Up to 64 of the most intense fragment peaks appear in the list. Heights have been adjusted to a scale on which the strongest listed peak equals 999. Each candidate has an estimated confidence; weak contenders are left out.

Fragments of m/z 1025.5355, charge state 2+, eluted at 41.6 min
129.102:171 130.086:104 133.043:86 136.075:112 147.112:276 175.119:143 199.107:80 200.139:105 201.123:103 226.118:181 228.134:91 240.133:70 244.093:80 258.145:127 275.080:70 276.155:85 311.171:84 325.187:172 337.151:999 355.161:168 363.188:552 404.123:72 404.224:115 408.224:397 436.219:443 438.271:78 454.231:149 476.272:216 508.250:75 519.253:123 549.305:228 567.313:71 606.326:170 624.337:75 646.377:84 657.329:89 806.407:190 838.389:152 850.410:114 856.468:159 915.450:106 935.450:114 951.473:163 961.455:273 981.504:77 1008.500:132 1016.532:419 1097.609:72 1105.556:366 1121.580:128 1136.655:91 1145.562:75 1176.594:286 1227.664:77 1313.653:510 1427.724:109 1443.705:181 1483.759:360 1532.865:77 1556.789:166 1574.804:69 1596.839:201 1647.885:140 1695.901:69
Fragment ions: [(129.102, "y1-18"), (130.086, "y1-17"), (133.043, "imm. C(cam)"), (147.112, "y1"), (199.107, "a2"), (200.139, "int QV-28"), (201.123, "int IS"), (226.118, "int PQ"), (228.134, "int QV"), (258.145, "y2-18"), (276.155, "y2"), (325.187, "int PQV"), (337.151, "b3-18"), (355.161, "b3"), (363.188, "y3"), (436.219, "b4-18"), (438.271, "int PQVL"), (454.231, "b4"), (476.272, "y4"), (549.305, "b5-18"), (567.313, "b5"), (606.326, "b6-18"), (624.337, "b6"), (646.377, "y6"), (657.329, "y12(2+)"), (806.407, "y7"), (856.468, "b8-18"), (935.450, "y8"), (1016.532, "precursor-18(2+)"), (1097.609, "b11-18"), (1105.556, "y10"), (1176.594, "y11"), (1313.653, "y12"), (1443.705, "b14-18"), (1483.759, "y14"), (1556.789, "b15-18"), (1574.804, "b15"), (1596.839, "y15"), (1695.901, "y16")]
Best candidate: EPQVLGIHAGLEC(+57.02)GLISEK
Confidence: firm, 99%
Formula: C89H148N24O29S; Precursor mass error: -0.0 ppm; Share of listed intensity explained: 73%; Order not fixed by the main ion series: E1-Q3, G10-L11, G14-L15

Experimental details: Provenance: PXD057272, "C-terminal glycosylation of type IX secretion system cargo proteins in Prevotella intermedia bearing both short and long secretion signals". Species sampled: Prevotella intermedia ATCC 25611 = DSM 20706. The study characterises C-terminal glycosylation and signal cleavage of type IX secretion system cargo proteins in Prevotella intermedia, which carry short or long C-terminal signal domains. Membrane and outer membrane vesicle fractions were partially deglycosylated, separated by SDS-PAGE into gel segments and analysed by LC-MS/MS; culture fluid proteins below 10 kDa were analysed to locate cleavage sites. The sample: strain: ATCC 25611; medium: brain-heart infusion and tryptic soy broth with hemin, vitamin K and cysteine; time: 24 h growth. Proteins were cut into peptides with trypsin. Note that the instrument was Orbitrap Fusion Lumos.